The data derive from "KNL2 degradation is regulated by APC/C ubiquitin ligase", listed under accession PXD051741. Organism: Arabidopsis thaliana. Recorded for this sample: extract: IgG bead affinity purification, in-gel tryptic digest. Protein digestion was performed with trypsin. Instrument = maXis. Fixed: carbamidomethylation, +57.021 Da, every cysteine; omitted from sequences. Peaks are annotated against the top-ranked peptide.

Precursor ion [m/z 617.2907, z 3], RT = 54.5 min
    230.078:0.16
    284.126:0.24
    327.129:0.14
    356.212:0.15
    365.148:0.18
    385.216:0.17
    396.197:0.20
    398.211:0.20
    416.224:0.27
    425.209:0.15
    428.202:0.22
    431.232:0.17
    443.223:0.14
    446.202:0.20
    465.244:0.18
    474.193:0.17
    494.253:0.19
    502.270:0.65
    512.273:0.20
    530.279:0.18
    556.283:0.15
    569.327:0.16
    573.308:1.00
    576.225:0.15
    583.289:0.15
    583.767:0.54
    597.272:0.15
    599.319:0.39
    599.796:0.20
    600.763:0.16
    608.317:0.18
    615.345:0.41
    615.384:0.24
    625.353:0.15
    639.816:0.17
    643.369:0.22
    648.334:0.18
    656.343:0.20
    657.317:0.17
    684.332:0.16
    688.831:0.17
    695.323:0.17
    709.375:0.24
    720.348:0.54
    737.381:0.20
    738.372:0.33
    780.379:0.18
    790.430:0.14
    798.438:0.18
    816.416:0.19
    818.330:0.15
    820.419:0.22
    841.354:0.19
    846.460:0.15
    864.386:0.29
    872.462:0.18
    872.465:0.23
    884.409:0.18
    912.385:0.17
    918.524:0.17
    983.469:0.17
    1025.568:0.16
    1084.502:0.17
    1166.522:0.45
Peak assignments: b2 230.08, b3 327.13, y3 431.23, a4 446.20, b4 474.19, y4 502.27, y5-NH3 556.28, y5 573.31, y10^2 583.77, a6 656.34, b6 684.33, y12^2 688.83, y6 720.35, y10 1166.52
Match: DNPFPLPDAYM[Oxidation]AAQQR (prob. 0.99)
Molecular formula: C81H120N22O26S; Theoretical neutral mass: 1848.8465 Da; Explained intensity: 32%; Bond coverage: 8 of 15; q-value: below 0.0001; Residues whose order the peaks leave open: D1-N2, P5-L6, P7-Y10, Q14-R16